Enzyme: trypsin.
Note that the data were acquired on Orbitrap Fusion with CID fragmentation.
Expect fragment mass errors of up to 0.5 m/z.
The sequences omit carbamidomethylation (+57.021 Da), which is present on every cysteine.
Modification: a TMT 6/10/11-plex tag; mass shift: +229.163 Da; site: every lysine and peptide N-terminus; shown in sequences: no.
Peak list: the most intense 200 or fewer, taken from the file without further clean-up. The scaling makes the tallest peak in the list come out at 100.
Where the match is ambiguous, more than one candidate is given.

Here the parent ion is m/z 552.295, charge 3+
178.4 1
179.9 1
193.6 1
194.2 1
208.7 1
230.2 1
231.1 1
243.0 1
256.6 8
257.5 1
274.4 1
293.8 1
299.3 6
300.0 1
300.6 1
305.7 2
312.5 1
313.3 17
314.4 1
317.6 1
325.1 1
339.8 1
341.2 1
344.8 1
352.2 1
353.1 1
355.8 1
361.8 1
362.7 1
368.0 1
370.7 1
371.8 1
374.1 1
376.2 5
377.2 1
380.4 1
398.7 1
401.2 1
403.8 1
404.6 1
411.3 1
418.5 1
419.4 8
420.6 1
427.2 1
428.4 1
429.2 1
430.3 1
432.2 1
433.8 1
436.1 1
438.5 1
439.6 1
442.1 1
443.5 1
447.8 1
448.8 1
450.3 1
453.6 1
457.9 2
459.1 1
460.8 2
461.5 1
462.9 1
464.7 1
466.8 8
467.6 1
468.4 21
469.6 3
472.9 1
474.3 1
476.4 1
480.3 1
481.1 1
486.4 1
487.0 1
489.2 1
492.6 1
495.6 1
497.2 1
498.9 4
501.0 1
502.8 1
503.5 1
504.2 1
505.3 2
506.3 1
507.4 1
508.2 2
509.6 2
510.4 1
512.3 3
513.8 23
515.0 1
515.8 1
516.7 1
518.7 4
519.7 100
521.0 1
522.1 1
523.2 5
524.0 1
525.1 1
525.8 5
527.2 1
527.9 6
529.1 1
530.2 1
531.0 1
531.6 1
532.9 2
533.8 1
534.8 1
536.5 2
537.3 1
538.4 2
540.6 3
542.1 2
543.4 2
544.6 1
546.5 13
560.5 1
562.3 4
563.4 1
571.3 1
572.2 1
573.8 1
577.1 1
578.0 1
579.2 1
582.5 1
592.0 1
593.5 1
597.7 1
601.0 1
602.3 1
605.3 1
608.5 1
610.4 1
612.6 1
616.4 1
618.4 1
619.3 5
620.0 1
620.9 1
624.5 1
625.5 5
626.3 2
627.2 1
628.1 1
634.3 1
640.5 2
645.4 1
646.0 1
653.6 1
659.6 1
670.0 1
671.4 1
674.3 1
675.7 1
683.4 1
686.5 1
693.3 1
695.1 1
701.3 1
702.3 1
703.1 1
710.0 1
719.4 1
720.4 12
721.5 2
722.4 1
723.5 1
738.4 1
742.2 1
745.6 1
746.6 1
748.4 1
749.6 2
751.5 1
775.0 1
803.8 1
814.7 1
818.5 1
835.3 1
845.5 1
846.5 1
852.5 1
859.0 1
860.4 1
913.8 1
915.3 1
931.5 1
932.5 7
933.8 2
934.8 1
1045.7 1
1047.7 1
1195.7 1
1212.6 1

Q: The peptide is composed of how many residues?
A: 10 residues long.

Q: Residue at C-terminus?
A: It is lysine (K).

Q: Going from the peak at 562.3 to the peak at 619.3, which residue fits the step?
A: The distance between the peaks is 57.0, which fits the residue mass of glycine (G), 57.0.

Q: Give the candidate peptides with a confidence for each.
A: RGS(+79.97)LPDTGWK
Match confidence: 0.99
Competing matches: none in contention

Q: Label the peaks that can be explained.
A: precursor-H3PO4^3 at 519.7; b6^2 at 468.4; b4-H3PO4^2 at 313.3; precursor-H2O^3 at 546.5; y4 at 720.4; b6-H3PO4^2 at 419.4; b3-H3PO4^2 at 256.6; y6^2 at 466.8; y6 at 932.5; y7^2 at 523.2; y3 at 619.3; y1 at 376.2; b4-H3PO4 at 625.5; y2 at 562.3; b7^2 at 518.7; b3-H3PO4 at 512.3; b7-H3PO4^2 at 469.6; y6-H2O^2 at 457.9; b8-H2O^2 at 538.4; y4 iso1 at 721.5; y2 iso1 at 563.4; y1 iso1 at 377.2

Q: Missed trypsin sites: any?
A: 1; cleavage was missed after R1.